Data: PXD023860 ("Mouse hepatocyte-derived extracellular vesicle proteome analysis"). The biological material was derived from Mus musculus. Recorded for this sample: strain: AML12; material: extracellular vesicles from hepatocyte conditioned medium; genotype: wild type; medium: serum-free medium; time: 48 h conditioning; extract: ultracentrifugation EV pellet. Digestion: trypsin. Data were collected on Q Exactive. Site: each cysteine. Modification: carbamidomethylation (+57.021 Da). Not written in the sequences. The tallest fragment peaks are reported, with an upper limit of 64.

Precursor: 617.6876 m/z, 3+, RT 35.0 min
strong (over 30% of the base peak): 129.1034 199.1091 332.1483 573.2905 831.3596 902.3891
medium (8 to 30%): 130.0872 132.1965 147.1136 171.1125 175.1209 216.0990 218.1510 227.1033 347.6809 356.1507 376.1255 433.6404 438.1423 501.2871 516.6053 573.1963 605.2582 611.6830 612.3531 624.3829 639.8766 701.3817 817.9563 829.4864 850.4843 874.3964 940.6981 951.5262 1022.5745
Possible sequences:
1. VSIRPAPETAKKPEEAK	99%
Modified residues: none | Elemental formula: C81H139N23O26 | Monoisotopic mass: 1850.0262 Da | Mass error: +8.0 ppm | Explained intensity: 45% | Cleavages seen: 8 of 16 | From protein: Complement C3 (C3, P01027) | Taxon: Mus musculus | Measured neutral mass: 1850.041 Da
Assigned peaks: 129.10 y1-H2O+, 130.09 y1-NH3+, 147.11 y1+, 218.15 y2+, 501.29 y9++, 573.29 y5+, 611.68 precursor-H2O+++, 624.38 b6+, 639.88 b12++, 701.38 y6+, 829.49 y7+, 850.48 b8+, 951.53 b9+, 1022.57 b10+